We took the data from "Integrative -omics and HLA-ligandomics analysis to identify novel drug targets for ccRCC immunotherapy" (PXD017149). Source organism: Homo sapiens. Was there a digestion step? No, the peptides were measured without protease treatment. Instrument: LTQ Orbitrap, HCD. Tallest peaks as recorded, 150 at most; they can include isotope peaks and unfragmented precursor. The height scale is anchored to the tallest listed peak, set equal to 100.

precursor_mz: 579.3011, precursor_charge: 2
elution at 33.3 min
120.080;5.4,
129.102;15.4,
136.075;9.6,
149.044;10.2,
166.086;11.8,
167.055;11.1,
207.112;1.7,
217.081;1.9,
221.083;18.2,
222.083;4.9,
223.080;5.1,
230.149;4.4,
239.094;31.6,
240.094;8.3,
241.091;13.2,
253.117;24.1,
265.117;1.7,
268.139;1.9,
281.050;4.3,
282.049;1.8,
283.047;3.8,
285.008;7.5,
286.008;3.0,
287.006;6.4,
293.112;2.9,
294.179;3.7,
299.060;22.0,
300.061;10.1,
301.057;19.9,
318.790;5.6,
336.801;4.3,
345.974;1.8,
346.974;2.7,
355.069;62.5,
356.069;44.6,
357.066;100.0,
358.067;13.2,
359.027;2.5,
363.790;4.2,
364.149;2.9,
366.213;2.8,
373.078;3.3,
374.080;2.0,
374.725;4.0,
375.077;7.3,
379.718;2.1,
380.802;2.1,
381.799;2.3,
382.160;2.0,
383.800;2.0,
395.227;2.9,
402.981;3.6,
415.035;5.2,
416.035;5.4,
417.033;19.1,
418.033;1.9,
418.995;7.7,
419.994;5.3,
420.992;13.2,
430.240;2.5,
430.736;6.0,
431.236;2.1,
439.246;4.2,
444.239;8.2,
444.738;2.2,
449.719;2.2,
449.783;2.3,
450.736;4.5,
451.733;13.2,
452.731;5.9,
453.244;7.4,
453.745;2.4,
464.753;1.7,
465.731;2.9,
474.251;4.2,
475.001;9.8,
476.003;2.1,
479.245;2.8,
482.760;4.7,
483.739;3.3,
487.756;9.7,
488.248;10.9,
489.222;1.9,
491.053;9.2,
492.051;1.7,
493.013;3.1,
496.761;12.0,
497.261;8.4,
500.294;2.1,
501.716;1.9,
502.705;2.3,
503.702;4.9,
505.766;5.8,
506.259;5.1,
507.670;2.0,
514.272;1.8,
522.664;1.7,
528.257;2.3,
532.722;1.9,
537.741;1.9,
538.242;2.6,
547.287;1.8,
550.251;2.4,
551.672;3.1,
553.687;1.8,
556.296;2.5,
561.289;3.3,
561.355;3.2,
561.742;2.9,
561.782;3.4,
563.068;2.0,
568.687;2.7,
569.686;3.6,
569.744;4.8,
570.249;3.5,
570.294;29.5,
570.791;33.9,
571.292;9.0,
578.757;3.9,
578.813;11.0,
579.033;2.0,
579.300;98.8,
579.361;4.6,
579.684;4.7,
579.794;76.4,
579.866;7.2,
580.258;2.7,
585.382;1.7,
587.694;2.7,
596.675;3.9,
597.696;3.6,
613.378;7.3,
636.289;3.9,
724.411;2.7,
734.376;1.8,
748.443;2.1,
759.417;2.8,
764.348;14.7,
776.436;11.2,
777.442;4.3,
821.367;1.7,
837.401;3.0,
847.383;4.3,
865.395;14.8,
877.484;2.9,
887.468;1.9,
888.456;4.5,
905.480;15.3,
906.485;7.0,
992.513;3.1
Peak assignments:
166.09,y1
253.12,y2
382.16,y3
500.29,b4
613.38,b5
776.44,b6
905.48,b7
453.24,b7++
992.51,b8
496.76,b8++
364.15,y3-H2O
268.14,b2-NH3
759.42,b6-NH3
379.72,b6-H2O++
887.47,b7-H2O
888.46,b7-NH3
444.24,b7-H2O++
487.76,b8-H2O++
488.25,b8-NH3++
585.38,a5
748.44,a6
877.48,a7
570.29,precursor-H2O++
570.79,precursor-NH3++
579.30,precursor++
120.08,imm(F)
136.08,imm(Y)
444.74,b7-H2O++ isotope
453.75,b7++ isotope
497.26,b8++ isotope
571.29,precursor-NH3++ isotope
777.44,b6 isotope
906.49,b7 isotope
Candidate sequences:
- QRKSLYESF (fairly high, 95%)
PTMs: none; Molecular formula: C52H80N14O16; Error: -0.0 ppm; Matched intensity: 29%; Bond coverage: 5 of 8; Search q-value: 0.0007; Protein: Negative elongation factor E (NELFE, P18615); Protein's organism: Homo sapiens; Measured neutral mass: 1156.588 Da; Order taken from the database: Q1-S4